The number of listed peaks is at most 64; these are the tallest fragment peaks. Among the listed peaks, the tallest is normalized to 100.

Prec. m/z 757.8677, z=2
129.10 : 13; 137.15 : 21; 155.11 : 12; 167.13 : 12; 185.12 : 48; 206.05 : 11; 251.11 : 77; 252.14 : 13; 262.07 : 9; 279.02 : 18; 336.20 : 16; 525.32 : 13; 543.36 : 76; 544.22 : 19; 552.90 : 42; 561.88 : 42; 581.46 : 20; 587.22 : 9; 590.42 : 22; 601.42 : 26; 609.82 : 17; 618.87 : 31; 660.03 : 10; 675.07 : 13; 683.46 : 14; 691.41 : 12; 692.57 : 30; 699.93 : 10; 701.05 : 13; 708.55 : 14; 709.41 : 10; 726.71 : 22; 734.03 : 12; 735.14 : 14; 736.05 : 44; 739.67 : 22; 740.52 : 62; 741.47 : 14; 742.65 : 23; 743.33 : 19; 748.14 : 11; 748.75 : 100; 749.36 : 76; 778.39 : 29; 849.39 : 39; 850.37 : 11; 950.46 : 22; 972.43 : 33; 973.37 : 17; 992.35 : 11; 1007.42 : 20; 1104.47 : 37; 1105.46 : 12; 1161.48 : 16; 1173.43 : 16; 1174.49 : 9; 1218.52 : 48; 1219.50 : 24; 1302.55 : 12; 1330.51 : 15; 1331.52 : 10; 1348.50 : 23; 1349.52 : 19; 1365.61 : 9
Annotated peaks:
- 185.12: y1
- 543.36: y5
- 561.88: y11++
- 590.42: y12++
- 618.87: y13++
- 692.57: y14++
- 279.02: b2
- 336.20: b3
- 972.43: b10
- 1330.51: b14
- 167.13: y1-H2O
- 525.32: y5-H2O
- 950.46: y9-H2O
- 1007.42: y10-H2O
- 1365.61: y14-H2O
- 251.11: a2
- 691.41: y6-H2O or a8
- 778.39: y7-H2O or a9
- 748.75: parent-H2O++
- 544.22: y5 isotope
- 973.37: b10 isotope
- 1331.52: b14 isotope
Rank 1: MFGGPGTASR(+10)PSSSR(+10)
Certainty: almost certain
Other possibilities: -
Molecular formula: C49[13C]12H99N13[15N]8O21S | Monoisotopic mass: 1513.7210 Da | Precursor mass error: -0.1 ppm | Backbone bonds with an ion: 6 of 14 | From protein: Vimentin (VIM, P08670) | Residues: 14-28 | Observed mass: 1513.721 Da | Order not shown by the fragments: P5-R10, P11-S14

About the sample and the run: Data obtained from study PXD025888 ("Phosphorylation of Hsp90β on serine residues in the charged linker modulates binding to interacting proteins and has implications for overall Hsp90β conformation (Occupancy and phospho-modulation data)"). The material is from Homo sapiens. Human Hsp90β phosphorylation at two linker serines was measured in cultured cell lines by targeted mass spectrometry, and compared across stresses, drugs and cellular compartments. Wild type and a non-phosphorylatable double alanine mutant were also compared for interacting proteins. Mass spectrometer: Orbitrap Fusion. Fragments were measured at unit resolution, so match them within 0.5 m/z.